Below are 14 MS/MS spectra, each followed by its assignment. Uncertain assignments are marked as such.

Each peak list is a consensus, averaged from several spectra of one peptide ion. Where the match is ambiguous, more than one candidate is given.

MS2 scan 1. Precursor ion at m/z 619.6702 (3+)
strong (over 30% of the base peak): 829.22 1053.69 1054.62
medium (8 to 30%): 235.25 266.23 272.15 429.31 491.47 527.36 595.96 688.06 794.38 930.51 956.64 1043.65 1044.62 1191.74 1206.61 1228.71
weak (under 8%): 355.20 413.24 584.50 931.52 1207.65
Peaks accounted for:
- y2+, 266.23
- b3+, 272.15
- y3+, 429.31
- y14+++, 491.47
- y10++, 527.36
- y11++, 595.96
- y13++, 688.06
- y16++, 829.22
- a10+, 930.51
- y9+, 956.64
- y10+, 1053.69
- y10+ 13C, 1054.62
Top candidate: AEANPALHPGQSAAIYL(+6.02)K [0.90]
Calculated mass: 1855.9888 Da
From protein: Phenylalanine--tRNA ligase beta subunit (pheT, P07395)
Taxon: Escherichia coli

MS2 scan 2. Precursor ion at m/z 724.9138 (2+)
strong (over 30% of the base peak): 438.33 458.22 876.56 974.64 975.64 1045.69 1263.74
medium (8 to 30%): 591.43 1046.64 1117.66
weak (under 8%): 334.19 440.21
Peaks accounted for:
- y4+, 438.33
- b5-NH3+, 458.22
- y9+, 974.64
- y9+ 13C, 975.64
- y10+, 1045.69
- y10+ 13C, 1046.64
- y12+, 1263.74
Top candidate: GQFAAVPLNIL(+6.02)GDK [0.90]
Calculated mass: 1447.8130 Da
From protein: Phosphoserine aminotransferase (serC, P23721)
Taxon: Escherichia coli

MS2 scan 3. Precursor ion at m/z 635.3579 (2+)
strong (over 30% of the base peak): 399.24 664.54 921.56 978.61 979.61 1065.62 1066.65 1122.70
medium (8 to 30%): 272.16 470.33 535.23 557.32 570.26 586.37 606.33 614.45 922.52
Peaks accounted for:
- b5+, 535.23
- b6+, 606.33
- y5+, 664.54
- y7+, 921.56
- y7+ 13C, 922.52
- y8+, 978.61
- y8+ 13C, 979.61
- y9+, 1065.62
- y9+ 13C, 1066.65
- y10+, 1122.70
Top candidate: FGSGWAWLVL(+6.02)K [0.99]
Calculated mass: 1268.7013 Da
From protein: Superoxide dismutase [Mn] (sodA, P00448)
Taxon: Escherichia coli

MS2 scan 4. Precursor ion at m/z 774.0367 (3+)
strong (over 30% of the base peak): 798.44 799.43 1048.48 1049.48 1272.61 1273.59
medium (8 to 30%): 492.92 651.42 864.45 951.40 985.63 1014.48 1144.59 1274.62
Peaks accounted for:
- b5+, 651.42
- b6+, 798.44
- b6+ 13C, 799.43
- y8+, 864.45
- y9+, 951.40
- b17++, 985.63
- a8+, 1014.48
- y10+, 1048.48
- y10+ 13C, 1049.48
- b10+, 1272.61
Top candidate: FRPSYFPFTEPSAEVDVM(+15.99)GK [0.80]; FRPSYFPFTEPSAEVN(+0.98)VM(+15.99)GK [0.10]

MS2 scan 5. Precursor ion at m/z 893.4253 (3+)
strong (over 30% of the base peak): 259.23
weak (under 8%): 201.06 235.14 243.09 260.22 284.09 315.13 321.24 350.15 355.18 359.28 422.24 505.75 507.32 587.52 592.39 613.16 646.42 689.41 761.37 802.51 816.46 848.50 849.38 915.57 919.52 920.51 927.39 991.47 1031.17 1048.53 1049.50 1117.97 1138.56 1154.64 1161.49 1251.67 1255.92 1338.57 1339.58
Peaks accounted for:
- b2+, 243.09
- y6+, 646.42
- y7+, 761.37
- y8+, 848.50
- y9+, 919.52
- y10+, 1048.53
Top candidate: IENQEGLNN(+0.98)FDEILEASDGIMVAR [0.30]; IEN(+0.98)QEGLNNFDEILEASDGIMVAR [0.30]; IENQEGLN(+0.98)NFDEILEASDGIMVAR [0.25]
From protein: Pyruvate kinase I (pykF, P0AD61)
Taxon: Escherichia coli

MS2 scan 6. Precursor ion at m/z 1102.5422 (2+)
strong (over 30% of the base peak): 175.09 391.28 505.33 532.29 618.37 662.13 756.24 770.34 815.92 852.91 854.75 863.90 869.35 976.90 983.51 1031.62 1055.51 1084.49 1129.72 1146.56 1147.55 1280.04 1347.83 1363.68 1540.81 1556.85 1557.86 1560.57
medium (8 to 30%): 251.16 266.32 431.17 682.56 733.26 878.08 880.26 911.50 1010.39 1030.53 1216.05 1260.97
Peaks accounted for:
- y1+, 175.09
- y3-NH3+, 431.17
- y4+, 505.33
- y5+, 618.37
- y8+, 983.51
- a10+, 1030.53
- y9+, 1146.56
- y9+ 13C, 1147.55
- y13+, 1556.85
- y13+ 13C, 1557.86
Top candidate: AN(+0.98)QFDAPISIYEVHLGSWR [0.90]
Calculated mass: 2203.0698 Da
From protein: 1,4-alpha-glucan branching enzyme GlgB (glgB, P07762)
Taxon: Escherichia coli

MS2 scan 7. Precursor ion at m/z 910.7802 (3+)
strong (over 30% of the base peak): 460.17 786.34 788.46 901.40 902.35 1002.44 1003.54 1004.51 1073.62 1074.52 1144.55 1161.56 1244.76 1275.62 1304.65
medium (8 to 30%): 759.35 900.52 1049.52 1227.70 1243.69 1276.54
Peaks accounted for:
- y7+, 786.34
- b8+, 788.46
- y8+, 901.40
- y8+ 13C, 902.35
- y9+, 1002.44
- y9+ 13C, 1003.54
- y10+, 1073.62
- y11+, 1144.55
- y12+, 1243.69
- b13+, 1275.62
- b13+ 13C, 1276.54
Top candidate: N(+0.98)MITGAAQMDGAILVVAATDGPMPQTR [0.90]
Calculated mass: 2729.3187 Da

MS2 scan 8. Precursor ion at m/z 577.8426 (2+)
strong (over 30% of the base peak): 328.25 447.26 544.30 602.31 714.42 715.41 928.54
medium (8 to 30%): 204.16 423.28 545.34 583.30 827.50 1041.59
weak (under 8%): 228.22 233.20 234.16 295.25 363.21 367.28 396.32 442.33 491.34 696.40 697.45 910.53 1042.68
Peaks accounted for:
- y2+, 204.16
- b3+, 328.25
- b4-H2O+, 423.28
- y5+, 447.26
- y6+, 544.30
- y6+ 13C, 545.34
- y7-H2O+, 583.30
- y8-H2O+, 696.40
- y8+, 714.42
- y8+ 13C, 715.41
- y9+, 827.50
- y10-H2O+, 910.53
- y10+, 928.54
- y11+, 1041.59
- y11+ 13C, 1042.68
Top candidate: ILTLLGPN(+0.98)GAGK [0.99]
Calculated mass: 1153.6707 Da
From protein: Zinc import ATP-binding protein ZnuC (znuC, P0A9X1)
Taxon: Escherichia coli

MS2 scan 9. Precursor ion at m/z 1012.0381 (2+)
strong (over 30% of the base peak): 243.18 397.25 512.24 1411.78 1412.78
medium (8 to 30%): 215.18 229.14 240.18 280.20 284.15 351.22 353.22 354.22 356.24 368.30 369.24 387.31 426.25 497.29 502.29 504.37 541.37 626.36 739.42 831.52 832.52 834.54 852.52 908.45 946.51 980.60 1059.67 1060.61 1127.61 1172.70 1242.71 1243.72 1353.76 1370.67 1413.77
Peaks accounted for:
- a2+, 215.18
- b2+, 243.18
- b3+, 356.24
- y6+, 739.42
- y7-H2O+ or y15++, 834.54
- y7+, 852.52
- y17-H2O++, 946.51
- y9+, 980.60
- y10+, 1127.61
- y11+, 1242.71
- y11+ 13C, 1243.72
- y12-NH3+, 1353.76
- y12+, 1370.67
Top candidate: LELPSLQDFGALL(+6.02)EEQSK [0.90]
Calculated mass: 2022.0617 Da
From protein: Pyruvate dehydrogenase E1 component (aceE, P0AFG8)
Taxon: Escherichia coli

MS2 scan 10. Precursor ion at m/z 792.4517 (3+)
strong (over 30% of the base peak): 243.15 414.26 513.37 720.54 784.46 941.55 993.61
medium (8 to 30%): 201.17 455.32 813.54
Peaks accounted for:
- y2-NH3+, 243.15
- a5+, 414.26
- b6+, 513.37
- y6+, 720.54
- y9+, 993.61
Top candidate: AAEGIAPKPL(+6.02)DANQMAALVEL(+6.02)LK [0.60]

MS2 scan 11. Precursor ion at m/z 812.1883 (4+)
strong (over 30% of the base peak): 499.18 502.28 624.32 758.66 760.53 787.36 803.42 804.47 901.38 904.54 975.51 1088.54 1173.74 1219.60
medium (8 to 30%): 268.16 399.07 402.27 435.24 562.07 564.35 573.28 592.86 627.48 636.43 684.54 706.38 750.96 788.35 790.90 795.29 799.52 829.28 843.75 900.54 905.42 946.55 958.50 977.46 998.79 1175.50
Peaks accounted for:
- b3+, 268.16
- y8++, 402.27
- y4+, 435.24
- b7+, 624.32
- y7+, 706.38
- b8+, 787.36
- b8+ 13C, 788.35
- y8+, 803.42
- y8+ 13C, 804.47
- b9+, 900.54
- y9+, 904.54
- y9+ 13C, 905.42
- y10-NH3+, 958.50
- y10+, 975.51
- y11+, 1088.54
- y24++, 1173.74
- y12+, 1219.60
Top candidate: PVASVGLYIPGGSAPLFSTVLMLATPASIAGC(+57.02)K [0.90]
Calculated mass: 3244.7240 Da
From protein: Histidinol dehydrogenase (hisD, P06988)
Taxon: Escherichia coli

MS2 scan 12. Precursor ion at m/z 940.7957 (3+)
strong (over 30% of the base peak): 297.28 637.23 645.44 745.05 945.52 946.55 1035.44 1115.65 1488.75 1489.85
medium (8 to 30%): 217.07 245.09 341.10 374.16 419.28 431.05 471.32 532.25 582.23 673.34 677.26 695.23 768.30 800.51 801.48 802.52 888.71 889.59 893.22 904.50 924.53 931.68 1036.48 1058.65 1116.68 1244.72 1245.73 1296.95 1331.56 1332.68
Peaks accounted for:
- y2-NH3+, 217.07
- y4+, 419.28
- y5+, 532.25
- b5+, 582.23
- y6+, 645.44
- b6-H2O+, 677.26
- b6+, 695.23
- y15++, 745.05
- y16-H2O++, 800.51
- y8+, 801.48
- y9+, 888.71
- y9+ 13C, 889.59
- y10+, 945.52
- y10+ 13C, 946.55
- b9+, 1035.44
- b9+ 13C, 1036.48
- y11+, 1058.65
- y12+, 1115.65
- y12+ 13C, 1116.68
- y13+, 1244.72
- y13+ 13C, 1245.73
- y15+, 1488.75
- y15+ 13C, 1489.85
Top candidate: FFGDDLPDQPAQ(+0.98)PFEGLGSGVIINASK [0.50]; FFGDDLPDQ(+0.98)PAQPFEGLGSGVIINASK [0.45]
From protein: Periplasmic pH-dependent serine endoprotease DegQ (degQ, P39099)
Taxon: Escherichia coli

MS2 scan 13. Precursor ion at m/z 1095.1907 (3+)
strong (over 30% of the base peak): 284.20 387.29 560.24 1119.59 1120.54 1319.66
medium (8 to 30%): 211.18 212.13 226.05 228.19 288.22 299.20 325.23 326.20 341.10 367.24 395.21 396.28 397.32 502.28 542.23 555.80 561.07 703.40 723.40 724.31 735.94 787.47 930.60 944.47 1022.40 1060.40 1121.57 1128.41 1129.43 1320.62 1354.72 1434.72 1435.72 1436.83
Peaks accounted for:
- b3+, 284.20
- y2+, 288.22
- y3+, 387.29
- y4+, 502.28
- y9++, 560.24
- y8+, 1022.40
- y9+, 1119.59
- y9+ 13C, 1120.54
- b10+, 1128.41
- y11+, 1319.66
- y11+ 13C, 1320.62
- y12+, 1434.72
Top candidate: LAVYDGSC(+57.02)FDPVQAVINN(+0.98)SLPNYNEDVLR [0.80]

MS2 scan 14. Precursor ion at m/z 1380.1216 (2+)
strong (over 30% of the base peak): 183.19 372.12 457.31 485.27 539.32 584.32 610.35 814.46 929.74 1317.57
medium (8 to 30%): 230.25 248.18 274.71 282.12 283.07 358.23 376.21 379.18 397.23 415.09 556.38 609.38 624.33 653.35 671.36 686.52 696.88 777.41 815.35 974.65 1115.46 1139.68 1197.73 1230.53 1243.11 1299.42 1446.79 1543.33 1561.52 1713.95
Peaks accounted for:
- y2-H2O+, 230.25
- y2+, 248.18
- y3-H2O+, 358.23
- b3+, 372.12
- y3+, 376.21
- a4+, 457.31
- b4+, 485.27
- y4+, 539.32
- a5+, 556.38
- b5+, 584.32
- y5+, 610.35
- b6-H2O+, 653.35
- b6+, 671.36
- y7+, 814.46
- y7+ 13C, 815.35
- y9+, 1115.46
- y10+, 1230.53
- y22++, 1243.11
- y11+, 1317.57
- y12+, 1446.79
- y13+, 1561.52
Top candidate: Q(-17.03)YPIVSIEDGLDESDWDGFAYQTK [0.99]
Calculated mass: 2758.2286 Da
From protein: Enolase (eno, P0A6P9)
Taxon: Escherichia coli

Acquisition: Organism of origin: Escherichia coli. The fragments were produced by HCD. Fragment m/z values are accurate only to about 0.5.